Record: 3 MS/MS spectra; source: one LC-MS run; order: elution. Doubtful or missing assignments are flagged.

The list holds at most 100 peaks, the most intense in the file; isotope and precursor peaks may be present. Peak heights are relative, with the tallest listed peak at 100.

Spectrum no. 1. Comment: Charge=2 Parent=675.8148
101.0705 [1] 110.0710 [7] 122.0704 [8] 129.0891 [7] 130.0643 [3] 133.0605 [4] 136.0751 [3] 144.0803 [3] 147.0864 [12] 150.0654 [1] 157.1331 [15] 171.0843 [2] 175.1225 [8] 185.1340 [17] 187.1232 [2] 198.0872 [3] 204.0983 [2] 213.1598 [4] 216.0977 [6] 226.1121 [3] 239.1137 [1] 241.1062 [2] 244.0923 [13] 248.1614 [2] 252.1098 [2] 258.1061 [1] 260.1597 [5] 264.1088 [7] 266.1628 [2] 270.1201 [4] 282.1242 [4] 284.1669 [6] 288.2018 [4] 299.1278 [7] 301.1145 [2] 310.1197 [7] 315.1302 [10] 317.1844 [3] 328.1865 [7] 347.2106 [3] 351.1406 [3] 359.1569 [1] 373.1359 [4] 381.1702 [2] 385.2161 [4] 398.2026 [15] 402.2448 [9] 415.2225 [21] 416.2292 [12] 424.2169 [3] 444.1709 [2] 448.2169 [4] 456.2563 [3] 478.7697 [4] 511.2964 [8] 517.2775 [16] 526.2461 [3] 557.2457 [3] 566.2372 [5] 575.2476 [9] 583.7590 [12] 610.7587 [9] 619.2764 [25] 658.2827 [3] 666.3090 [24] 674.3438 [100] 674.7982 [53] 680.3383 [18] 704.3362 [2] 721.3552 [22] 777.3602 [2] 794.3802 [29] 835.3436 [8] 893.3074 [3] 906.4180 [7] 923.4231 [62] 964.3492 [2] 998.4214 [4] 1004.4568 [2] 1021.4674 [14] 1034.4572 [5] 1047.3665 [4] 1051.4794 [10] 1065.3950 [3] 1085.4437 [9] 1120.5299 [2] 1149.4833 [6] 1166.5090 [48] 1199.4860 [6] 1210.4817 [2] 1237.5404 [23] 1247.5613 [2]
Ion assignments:
923.4231 → y7
1166.5090 → y9
794.3802 → y6
619.2764 → y10^2
1237.5404 → y10
680.3383 → y5
517.2775 → y4
157.1331 → a2
244.0923 → int N(+0.98)Q
583.7590 → y9^2
1051.4794 → y8
315.1302 → int AN(+0.98)Q
610.7587 → y10-17^2
402.2448 → y3
575.2476 → y9-17^2
175.1225 → y1
1149.4833 → y9-17
216.0977 → int N(+0.98)Q-28
1034.4572 → y8-17
373.1359 → int N(+0.98)QE
288.2018 → y2
385.2161 → y3-17
526.2461 → y8^2
136.0751 → immonium Y
444.1709 → int AN(+0.98)QE
777.3602 → y6-17
101.0705 → immonium Q
Peptide: IAN(+0.98)QENYDNIR
P(correct): 0.99
Elemental formula: C56H87N17O22

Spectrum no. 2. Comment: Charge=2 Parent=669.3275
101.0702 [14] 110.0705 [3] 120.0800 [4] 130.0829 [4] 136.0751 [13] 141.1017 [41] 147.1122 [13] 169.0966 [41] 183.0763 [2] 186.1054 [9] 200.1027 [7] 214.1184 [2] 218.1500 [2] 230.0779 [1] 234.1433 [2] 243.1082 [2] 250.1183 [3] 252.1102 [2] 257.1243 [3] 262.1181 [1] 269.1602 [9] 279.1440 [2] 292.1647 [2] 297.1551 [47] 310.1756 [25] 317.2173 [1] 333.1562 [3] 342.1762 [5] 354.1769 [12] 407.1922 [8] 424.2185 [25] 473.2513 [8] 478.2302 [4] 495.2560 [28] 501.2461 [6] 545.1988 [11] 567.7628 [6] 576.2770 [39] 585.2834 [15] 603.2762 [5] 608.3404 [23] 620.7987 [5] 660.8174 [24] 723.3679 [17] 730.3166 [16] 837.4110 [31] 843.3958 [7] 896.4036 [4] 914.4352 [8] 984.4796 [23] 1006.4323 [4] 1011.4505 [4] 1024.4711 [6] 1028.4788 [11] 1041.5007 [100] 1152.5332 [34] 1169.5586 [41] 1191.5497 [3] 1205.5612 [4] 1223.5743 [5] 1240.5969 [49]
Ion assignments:
1041.5007 → y9
1240.5969 → y11
297.1551 → b3
1169.5586 → y10
169.0966 → b2
141.1017 → a2
576.2770 → y10-18^2
1152.5332 → y10-17
837.4110 → y7
495.2560 → y4
424.2185 → y3
310.1756 → y2
660.8174 → precursor-17^2
608.3404 → y5
984.4796 → y8
723.3679 → y6
730.3166 → b7
585.2834 → y10^2
101.0702 → immonium Q
147.1122 → y1
136.0751 → immonium Y
354.1769 → b4
1028.4788 → b10
269.1602 → a3
914.4352 → b9
473.2513 → a5
407.1922 → y3-17
843.3958 → b8
200.1027 → int AQ
1024.4711 → y9-17
501.2461 → b5
1223.5743 → y11-17
620.7987 → y11^2
120.0800 → immonium F
478.2302 → y4-17
1011.4505 → b10-17
1191.5497 → b11
257.1243 → int AQG
333.1562 → int QGF
292.1647 → y2-18
279.1440 → b3-18
262.1181 → int FN
230.0779 → int ND
Peptide: PAQGFNDLANYK
P(correct): 0.99
Elemental formula: C60H88N16O19

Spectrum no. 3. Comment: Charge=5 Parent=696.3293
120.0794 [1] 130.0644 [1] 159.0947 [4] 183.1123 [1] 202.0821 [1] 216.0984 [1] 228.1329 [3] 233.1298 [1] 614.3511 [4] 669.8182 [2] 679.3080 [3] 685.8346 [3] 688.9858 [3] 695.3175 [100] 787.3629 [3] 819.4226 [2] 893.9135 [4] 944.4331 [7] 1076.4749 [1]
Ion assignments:
944.4331 → y16^2
893.9135 → y15^2
228.1329 → b2
819.4226 → y14^2
669.8182 → y11^2
120.0794 → immonium F
216.0984 → int NT
202.0821 → int SN
Peptide: LNVQKSNWEAGNTFTC(+45.99)SVLHEGLHNHHTEK at M+1
P(correct): 0.40
Alternative assignments: LNVQKSNWEAGN(+0.98)TFTC(+45.99)SVLHEGLHNHHTEK (0.05); LNVQKSN(+0.98)WEAGNTFTC(+45.99)SVLHEGLHNHHTEK (0.05); other (0.50)
The extra dalton could be deamidation or an isotope peak.

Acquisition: The digestion used trypsin. Acquisition instrument: LTQ Orbitrap Elite.